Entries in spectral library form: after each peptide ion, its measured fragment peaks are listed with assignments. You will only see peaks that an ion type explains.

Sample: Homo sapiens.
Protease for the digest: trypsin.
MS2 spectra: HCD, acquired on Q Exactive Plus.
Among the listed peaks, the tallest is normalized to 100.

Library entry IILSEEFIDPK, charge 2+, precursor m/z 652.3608
{120.081, 10} (imm F)
{129.102, 17} (y(1)-H2O+)
{147.113, 11} (y(1)+)
{173.128, 6} (internal LS-CO)
{199.180, 100} (a(2)+)
{201.123, 6} (internal LS)
{226.155, 7} (y(2)-H2O+)
{227.175, 56} (b(2)+)
{244.166, 61} (y(2)+)
{359.194, 11} (y(3)+)
{619.347, 7} (y(5)+)
{748.393, 11} (y(6)+)
{877.435, 11} (y(7)+)
{964.466, 41} (y(8)+)
{1077.548, 70} (y(9)+)
{1190.621, 5} (y(10)+)
How sure: 99%

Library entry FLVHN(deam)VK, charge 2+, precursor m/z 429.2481
{110.071, 23} (imm H)
{120.081, 100} (imm F)
{129.102, 19} (y(1)-H2O+)
{130.086, 13} (y(1)-NH3+)
{147.113, 27} (y(1)+)
{233.165, 61} (a(2)+)
{237.135, 9} (internal VH)
{246.181, 29} (y(2)+)
{253.093, 15} (internal HN(deam))
{261.161, 20} (b(2)+)
{299.173, 3} (y(5)++)
{352.161, 24} (internal VHN(deam))
{355.714, 7} (y(6)++)
{361.208, 29} (y(3)+)
{451.228, 8} (internal VHN(deam)V)
{465.248, 6} (internal LVHN(deam))
{480.258, 7} (y(4)-H2O+)
{498.267, 26} (y(4)+)
{597.336, 46} (y(5)+)
{612.312, 12} (b(5)+)
{710.423, 17} (y(6)+)
How sure: 99%